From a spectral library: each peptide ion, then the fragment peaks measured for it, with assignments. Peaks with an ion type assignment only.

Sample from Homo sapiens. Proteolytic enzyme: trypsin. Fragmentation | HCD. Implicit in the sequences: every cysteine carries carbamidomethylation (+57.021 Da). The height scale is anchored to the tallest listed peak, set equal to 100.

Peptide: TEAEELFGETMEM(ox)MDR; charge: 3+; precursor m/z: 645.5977
120.081; 100 immonium F
203.102; 34 a2
175.119; 34 y1
231.097; 32 b2
102.055; 30 immonium E
697.263; 27 y5
104.053; 26 immonium M
633.265; 22 y5-CH4SO
201.087; 20 internal EA
330.129; 19 internal EAE
187.071; 17 internal GE
764.307; 16 y6-CH4SO
865.353; 16 y7-CH4SO
205.099; 14 internal FG
828.305; 14 y6
568.219; 13 y4
929.350; 13 y7
421.186; 13 y3
302.134; 11 b3
504.224; 11 y4-CH4SO
673.302; 9 b6
1051.416; 9 y9-CH4SO
560.218; 8 b5
290.146; 8 y2
259.094; 7 internal EE
431.173; 7 b4
213.087; 7 b2-H2O
655.290; 7 b6-H2O
233.095; 7 internal TM
How sure: 90%
Alternatives: TEAEELFGETMEMM(ox)DR, probability 10%

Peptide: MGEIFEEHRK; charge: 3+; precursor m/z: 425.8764
104.053; 100 immonium M
120.081; 72 immonium F
845.423; 71 y6
698.357; 59 y5
572.790; 44 y9 2+
440.273; 41 y3
423.214; 41 y6 2+
129.102; 39 y1-H2O
569.313; 34 y4
187.071; 33 internal GE
479.758; 25 y7 2+
958.505; 20 y7
110.071; 19 immonium H
102.055; 18 immonium E
300.154; 18 internal GEI
159.076; 17 internal GE-CO
303.212; 16 y2
147.113; 15 y1
189.070; 13 b2
535.266; 13 y8-H2O 2+
130.086; 12 y1-NH3
276.154; 12 y4-H2O 2+
How sure: 99%

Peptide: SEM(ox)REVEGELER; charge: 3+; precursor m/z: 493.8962
603.309; 100 y5
189.087; 60 a2
102.055; 59 immonium E
732.352; 57 y6
175.119; 55 y1
600.304; 49 y10-CH4SO 2+
417.245; 48 y3
649.260; 31 b5
632.305; 30 y10 2+
217.082; 28 b2
714.344; 24 y6-H2O
304.162; 24 y2
748.330; 18 b6
325.133; 16 b5 2+
How sure: 99%

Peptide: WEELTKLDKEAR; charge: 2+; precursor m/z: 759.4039
750.892; 100 prec-NH3 2+
960.550; 88 y8
246.156; 84 y2
731.406; 70 y6
601.839; 67 y10 2+
859.501; 64 y7
445.172; 60 b3
503.294; 59 y4
175.119; 57 y1
1202.677; 57 y10
316.130; 49 b2
159.091; 47 immonium W
618.321; 42 y5
1073.633; 37 y9
666.363; 31 y11 2+
288.134; 25 a2
750.396; 24 prec-H2O 2+
592.831; 19 y10-H2O 2+
537.325; 18 y9 2+
1015.512; 18 b8
How sure: 99%

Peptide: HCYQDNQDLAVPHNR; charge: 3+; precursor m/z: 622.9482
523.273; 100 y4
693.378; 32 y6
262.140; 24 y4 2+
1061.372; 23 b8
110.071; 15 immonium H
589.218; 14 b4
522.677; 11 b8-NH3 2+
298.096; 11 b2
806.461; 10 y7
921.488; 9 y8
704.244; 9 b5
531.190; 9 b8 2+
461.159; 8 b3
818.287; 7 b6
1245.494; 7 b10
426.220; 7 y3
506.246; 6 y4-NH3
473.676; 6 b7 2+
175.119; 6 y1
213.614; 5 y3 2+
289.161; 5 y2
244.092; 5 internal QD
235.118; 5 internal PH
409.647; 4 b6 2+
311.674; 4 y5 2+
230.077; 4 internal DN
1044.347; 3 b8-NH3
101.071; 3 immonium Q
358.135; 3 internal QDN
443.149; 3 b3-H2O
473.163; 3 internal DNQD
579.220; 3 b9-NH3 2+
136.075; 2 immonium Y
How sure: 99%